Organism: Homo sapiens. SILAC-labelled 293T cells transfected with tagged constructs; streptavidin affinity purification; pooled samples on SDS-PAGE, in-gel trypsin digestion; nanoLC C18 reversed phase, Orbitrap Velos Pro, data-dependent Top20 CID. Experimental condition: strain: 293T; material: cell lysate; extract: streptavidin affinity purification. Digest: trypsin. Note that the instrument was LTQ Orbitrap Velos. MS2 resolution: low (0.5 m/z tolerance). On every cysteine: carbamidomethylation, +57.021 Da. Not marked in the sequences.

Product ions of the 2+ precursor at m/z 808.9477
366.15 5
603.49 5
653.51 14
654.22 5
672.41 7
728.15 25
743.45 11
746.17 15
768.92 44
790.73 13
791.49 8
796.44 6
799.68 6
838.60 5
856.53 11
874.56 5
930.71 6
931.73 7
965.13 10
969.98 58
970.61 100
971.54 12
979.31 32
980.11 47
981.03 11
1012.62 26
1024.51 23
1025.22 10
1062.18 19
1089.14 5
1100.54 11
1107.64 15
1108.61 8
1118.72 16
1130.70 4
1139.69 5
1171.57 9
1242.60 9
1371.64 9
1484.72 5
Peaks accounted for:
mz,ion
971.54,y8
1100.54,y9
856.53,y7
743.45,y6 or b7-H2O
1371.64,y12
1171.57,y10
1242.60,y11
1108.61,b10
672.41,y5
838.60,y7-H2O
654.22,y5-H2O
1484.72,y13
874.56,b8
Peptide matches: {"K(+4)LEAAEDIAYQLSR(+6)": 0.90}
Chemical formula: C64[13C]6H111[2H]4N19O24
Monoisotopic mass: 1615.8815 Da
Error: -0.4 ppm
From protein: Prohibitin 1 (PHB1, P35232)
Position in protein: 240-253
Stretches of unproven order: Q11-R14